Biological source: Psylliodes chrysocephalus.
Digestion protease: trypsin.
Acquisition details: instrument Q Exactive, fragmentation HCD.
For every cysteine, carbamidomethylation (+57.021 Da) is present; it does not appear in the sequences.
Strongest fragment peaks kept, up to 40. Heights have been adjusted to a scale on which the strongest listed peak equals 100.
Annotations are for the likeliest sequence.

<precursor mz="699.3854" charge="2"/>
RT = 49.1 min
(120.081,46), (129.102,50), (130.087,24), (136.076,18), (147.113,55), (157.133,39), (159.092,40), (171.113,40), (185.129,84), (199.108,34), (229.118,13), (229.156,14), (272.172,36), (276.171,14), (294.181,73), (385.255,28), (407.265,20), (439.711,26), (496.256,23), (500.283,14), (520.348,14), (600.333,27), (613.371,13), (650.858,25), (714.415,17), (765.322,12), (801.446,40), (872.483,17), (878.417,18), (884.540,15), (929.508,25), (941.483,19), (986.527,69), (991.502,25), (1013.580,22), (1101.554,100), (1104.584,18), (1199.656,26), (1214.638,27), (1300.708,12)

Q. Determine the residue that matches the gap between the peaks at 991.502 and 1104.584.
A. The spacing comes out at 113.082. That corresponds to leucine or isoleucine (L/I), residue mass 113.084.

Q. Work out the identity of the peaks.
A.
294.181: y_2
147.113: y_1
129.102: y_1-H2O
120.081: Imm-F
171.113: a_2
159.092: Imm-W
199.108: b_2
600.333: y_9^2+
439.711: b_7^2+
1199.656: y_9
650.858: y_10^2+
991.502: b_8
130.087: y_1-NH3
496.256: b_8^2+
1013.580: y_8
407.265: y_3
1104.584: b_9
878.417: b_7
884.540: y_7
520.348: y_4
276.171: y_2-H2O
1300.708: y_10

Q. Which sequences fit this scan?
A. PTWENHLLIFK (prob. 99%)

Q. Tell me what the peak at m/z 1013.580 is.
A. m/z 1013.580 represents y_8, namely the last 8 residues (ENHLLIFK), charge 1+.